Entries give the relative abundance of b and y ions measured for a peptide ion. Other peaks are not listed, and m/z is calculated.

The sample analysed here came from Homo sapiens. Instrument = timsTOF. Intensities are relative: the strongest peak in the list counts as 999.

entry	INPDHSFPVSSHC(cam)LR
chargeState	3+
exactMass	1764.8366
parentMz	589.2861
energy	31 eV
#Mass|abundance|annotation
228.134|135|b2
288.203|267|y2
293.150|281|y4^2
332.656|270|b6^2
336.666|366|y5^2
380.182|204|y6^2
448.234|396|y3
454.717|179|b8^2
478.243|168|y8^2
504.251|438|b9^2
551.777|204|y9^2
577.273|281|b5
585.293|619|y4
595.293|217|y10^2
663.822|314|y11^2
664.305|204|b6
672.325|443|y5
721.336|151|y12^2
759.357|479|y6
769.862|999|y13^2
811.373|127|b7
826.884|344|y14^2
858.425|201|y7
908.426|165|b8
955.478|429|y8
1007.495|91|b9
1102.546|74|y9
1189.578|96|y10
1318.617|88|b12

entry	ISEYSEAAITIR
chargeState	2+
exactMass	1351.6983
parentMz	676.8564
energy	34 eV
#Mass|abundance|annotation
201.123|471|b2
288.203|162|y2
330.166|181|b3
389.251|228|y3
493.229|187|b4
502.335|315|y4
573.372|590|y5
580.261|228|b5
644.409|428|y6
773.452|290|y7
780.341|212|b7
851.378|147|b8
860.484|999|y8
964.462|169|b9
1023.547|312|y9
1152.589|340|y10
1239.622|222|y11

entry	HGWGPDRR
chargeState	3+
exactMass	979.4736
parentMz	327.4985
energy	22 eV
#Mass|abundance|annotation
300.664|207|y5^2
331.220|128|y2
381.167|268|b3
393.704|527|y6^2
422.215|999|y7^2
438.188|184|b4
446.247|282|y3
543.300|236|y4
600.321|134|y5
650.268|125|b6

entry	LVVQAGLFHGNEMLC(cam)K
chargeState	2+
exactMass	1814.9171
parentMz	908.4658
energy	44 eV
#Mass|abundance|annotation
213.160|552|b2
307.143|999|y2
312.228|520|b3
420.228|715|y3
440.287|763|b4
511.324|503|b5
551.268|682|y4
568.345|755|b6
681.429|528|b7
794.354|845|y6
828.498|707|b8
851.375|609|y7
965.557|455|b9
988.434|666|y8
1022.578|300|b10
1135.502|520|y9
1136.621|219|b11
1265.664|779|b12
1305.608|585|y11
1376.645|552|y12
1396.704|763|b13
1504.703|617|y13
1509.788|804|b14
1669.819|349|b15

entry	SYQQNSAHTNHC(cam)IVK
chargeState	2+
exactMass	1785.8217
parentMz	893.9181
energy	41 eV
#Mass|abundance|annotation
359.265|829|y3
379.161|709|b3
621.263|999|b5
708.295|669|b6
916.391|739|b8
1166.573|500|y10
1280.616|490|y11
1428.571|599|b12

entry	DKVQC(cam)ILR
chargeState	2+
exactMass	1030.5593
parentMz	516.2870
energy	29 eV
#Mass|abundance|annotation
244.129|163|b2
288.203|60|y2
343.198|178|b3
401.287|312|y3
471.256|145|b4
561.318|555|y4
631.287|103|b5
689.376|941|y5
744.371|279|b6
788.445|999|y6
857.455|120|b7

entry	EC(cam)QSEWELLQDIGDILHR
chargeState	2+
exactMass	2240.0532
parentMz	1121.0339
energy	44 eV
#Mass|abundance|annotation
290.081|890|b2
425.262|578|y3
710.394|570|y6
938.505|999|y8
949.336|304|b7
1179.648|617|y10
1292.732|429|y11
1607.854|765|y13

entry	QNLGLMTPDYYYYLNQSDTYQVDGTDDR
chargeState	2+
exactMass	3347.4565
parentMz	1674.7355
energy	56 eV
#Mass|abundance|annotation
563.242|819|y5
678.269|819|y6
905.396|770|y8
1068.459|999|y9
1296.593|655|b11
1459.656|590|b12

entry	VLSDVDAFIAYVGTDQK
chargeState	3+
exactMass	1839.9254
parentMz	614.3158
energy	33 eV
#Mass|abundance|annotation
213.160|535|b2
275.171|464|y2
390.198|458|y3
415.219|329|b4
491.246|570|y4
514.287|429|b5
548.267|934|y5
629.314|599|b6
647.336|999|y6
700.351|170|b7
810.399|887|y7
847.420|652|b8
881.436|658|y8
960.504|317|b9
994.520|441|y9
1031.541|182|b10
1141.589|247|y10

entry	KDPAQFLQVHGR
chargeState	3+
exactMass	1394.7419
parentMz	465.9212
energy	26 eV
#Mass|abundance|annotation
369.199|507|y3
412.219|999|b4
468.268|681|y4
540.278|477|b5
576.817|681|y10^2
596.326|250|y5
687.346|424|b6
709.410|310|y6
800.430|333|b7
856.479|310|y7
928.489|318|b8
984.537|704|y8
1055.574|726|y9

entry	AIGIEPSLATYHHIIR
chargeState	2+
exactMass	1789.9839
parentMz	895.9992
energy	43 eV
#Mass|abundance|annotation
242.150|585|b3
484.277|353|b5
668.361|999|b7
675.405|757|y5
781.445|989|b8
1010.553|585|y8
1123.637|555|y9

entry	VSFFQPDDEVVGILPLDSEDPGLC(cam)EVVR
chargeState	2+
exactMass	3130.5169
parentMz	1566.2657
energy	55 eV
#Mass|abundance|annotation
334.176|528|b3
481.245|632|b4
609.303|356|b5
929.487|919|y8
1044.514|425|y9
1065.452|562|b9
1164.521|999|b10
1260.589|666|y11
1263.589|574|b11
1433.695|402|b13

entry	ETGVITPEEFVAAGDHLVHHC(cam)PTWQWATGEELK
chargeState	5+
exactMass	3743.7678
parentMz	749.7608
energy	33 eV
#Mass|abundance|annotation
288.119|483|b3
374.198|221|y7^2
387.187|409|b4
467.237|764|y8^2
500.271|449|b5
531.267|999|y9^2
575.304|603|y5
601.319|603|b6
676.351|718|y6
747.388|718|y7
827.415|275|b8
933.468|389|y8
940.431|463|y15^2
956.457|463|b9
1001.997|295|b19^2
1061.526|282|y9
1201.061|603|y20^2
1236.579|409|y21^2
1249.592|369|b23^2
1273.631|322|b12

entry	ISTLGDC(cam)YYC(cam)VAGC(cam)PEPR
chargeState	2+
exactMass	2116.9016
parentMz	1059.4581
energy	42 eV
#Mass|abundance|annotation
415.255|407|b4
472.277|689|b5
498.267|427|y4
658.298|466|y5
715.319|524|y6
747.334|562|b7
786.356|999|y7
910.398|630|b8
1045.455|233|y9
1208.519|824|y10
1332.560|349|b11
1371.582|320|y11